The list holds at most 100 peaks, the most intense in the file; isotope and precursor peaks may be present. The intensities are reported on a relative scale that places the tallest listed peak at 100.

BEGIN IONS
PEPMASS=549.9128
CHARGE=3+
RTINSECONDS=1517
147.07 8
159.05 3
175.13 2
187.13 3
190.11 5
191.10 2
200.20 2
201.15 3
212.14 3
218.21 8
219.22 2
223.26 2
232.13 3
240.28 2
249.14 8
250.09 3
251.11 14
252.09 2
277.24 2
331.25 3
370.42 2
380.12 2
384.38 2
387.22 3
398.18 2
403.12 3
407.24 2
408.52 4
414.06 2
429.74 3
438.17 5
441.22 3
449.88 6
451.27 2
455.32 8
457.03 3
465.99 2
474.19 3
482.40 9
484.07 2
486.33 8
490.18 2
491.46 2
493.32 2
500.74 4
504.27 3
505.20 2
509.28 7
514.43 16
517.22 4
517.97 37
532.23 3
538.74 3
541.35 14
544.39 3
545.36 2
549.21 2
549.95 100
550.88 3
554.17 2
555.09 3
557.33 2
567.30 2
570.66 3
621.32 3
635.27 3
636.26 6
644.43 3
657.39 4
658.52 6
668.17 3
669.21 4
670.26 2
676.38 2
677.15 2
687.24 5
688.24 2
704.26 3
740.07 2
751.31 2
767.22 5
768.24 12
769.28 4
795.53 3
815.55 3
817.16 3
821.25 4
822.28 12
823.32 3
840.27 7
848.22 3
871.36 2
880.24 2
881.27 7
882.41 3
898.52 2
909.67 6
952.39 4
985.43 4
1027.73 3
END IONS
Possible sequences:
* DYQTLPDGHM(+15.99)PAMR: 80%
* DYQTLPDGHMPAM(+15.99)R: 5%
The fragments leave the site open.
From protein: Actin-binding LIM protein 1 (ABLIM1, O14639)
Explained peaks under the best match: y1+ at 175.13 | a2+ at 251.11 | b3+ at 407.24 | y4+ at 474.19 | b4-H2O+ at 490.18 | y9++ or b9++ at 514.43 | b11++ at 636.26 | y13++ at 767.22

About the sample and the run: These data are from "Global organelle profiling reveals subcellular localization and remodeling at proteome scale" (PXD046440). Species listed for the study: Homo sapiens and Human coronavirus OC43. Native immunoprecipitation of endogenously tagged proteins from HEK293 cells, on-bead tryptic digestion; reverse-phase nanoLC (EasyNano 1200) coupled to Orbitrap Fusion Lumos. Experimental condition: strain: HEK293; material: cells. The sample was digested using trypsin. Instrument: Orbitrap Fusion Lumos (fragmentation by HCD). Expect fragment mass errors of up to 0.5 m/z.